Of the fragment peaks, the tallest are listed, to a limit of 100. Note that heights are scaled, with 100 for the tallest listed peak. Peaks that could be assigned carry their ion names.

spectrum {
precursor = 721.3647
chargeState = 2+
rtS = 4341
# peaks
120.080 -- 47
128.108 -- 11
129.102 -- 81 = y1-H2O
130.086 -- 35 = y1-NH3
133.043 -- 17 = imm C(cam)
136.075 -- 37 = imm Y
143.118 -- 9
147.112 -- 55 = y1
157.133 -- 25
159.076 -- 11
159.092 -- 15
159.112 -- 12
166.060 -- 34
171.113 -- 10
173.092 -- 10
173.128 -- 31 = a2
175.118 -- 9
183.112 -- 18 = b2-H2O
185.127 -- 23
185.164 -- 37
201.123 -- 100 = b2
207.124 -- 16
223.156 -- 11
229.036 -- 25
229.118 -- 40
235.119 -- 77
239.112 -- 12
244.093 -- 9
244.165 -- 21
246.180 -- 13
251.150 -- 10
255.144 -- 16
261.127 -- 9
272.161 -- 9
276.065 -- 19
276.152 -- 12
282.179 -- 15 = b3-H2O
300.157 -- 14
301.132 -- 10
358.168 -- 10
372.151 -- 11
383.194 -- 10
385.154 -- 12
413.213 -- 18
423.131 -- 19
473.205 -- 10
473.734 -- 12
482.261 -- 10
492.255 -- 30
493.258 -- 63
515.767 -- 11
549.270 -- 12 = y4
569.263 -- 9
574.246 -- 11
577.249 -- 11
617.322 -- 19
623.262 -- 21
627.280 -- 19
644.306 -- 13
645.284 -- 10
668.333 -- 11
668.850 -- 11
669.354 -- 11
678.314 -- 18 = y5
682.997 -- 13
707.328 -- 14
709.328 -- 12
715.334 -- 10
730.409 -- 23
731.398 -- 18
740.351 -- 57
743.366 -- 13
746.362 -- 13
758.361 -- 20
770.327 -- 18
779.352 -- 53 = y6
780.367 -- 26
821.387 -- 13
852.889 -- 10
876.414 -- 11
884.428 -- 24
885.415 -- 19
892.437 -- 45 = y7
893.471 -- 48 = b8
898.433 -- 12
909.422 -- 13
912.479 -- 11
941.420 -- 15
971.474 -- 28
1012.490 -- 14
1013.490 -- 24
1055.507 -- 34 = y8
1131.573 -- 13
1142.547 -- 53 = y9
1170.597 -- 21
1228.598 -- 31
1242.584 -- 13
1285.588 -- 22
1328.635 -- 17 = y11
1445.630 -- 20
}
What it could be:
* LSVSYITEEC[Carbamidomethyl]LK [very high, 99%]
Modified residues: carbamidomethylation on C10
Elemental formula: C63H104N14O22S
Monoisotopic mass: 1440.7170 Da
Error: -1.5 ppm
Explained intensity: 31%
Bond coverage: 9 of 11
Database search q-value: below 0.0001
Protein match: Ubiquitin-protein ligase E3C (UBE3C, Q15386)
Protein positions: 386-397
Taxon: Homo sapiens
Precursor neutral mass: 1440.715 Da
Stretches of unproven order: E9-L11
Likely interfering peptide: DLATVAFC[Carbamidomethyl]DAQSTQEIHEK, charge 3, m/z 721.67; its peaks: 229.12 is b2, 300.16 is b3, 413.21 is y3, 971.47 is y8, 1445.63 is y12

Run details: The material is from Homo sapiens. 1% sarkosyl extraction of frontal cortex, 100,000g pellet, trypsin or Lys-N digestion, stable isotope labelled standards, label-free LC-MS/MS on Orbitrap. Recorded for this sample: material: frontal cortex; clinical group: Alzheimer's disease. The peptides come from proteins digested with trypsin. Spectra were recorded on Orbitrap Eclipse using HCD fragmentation.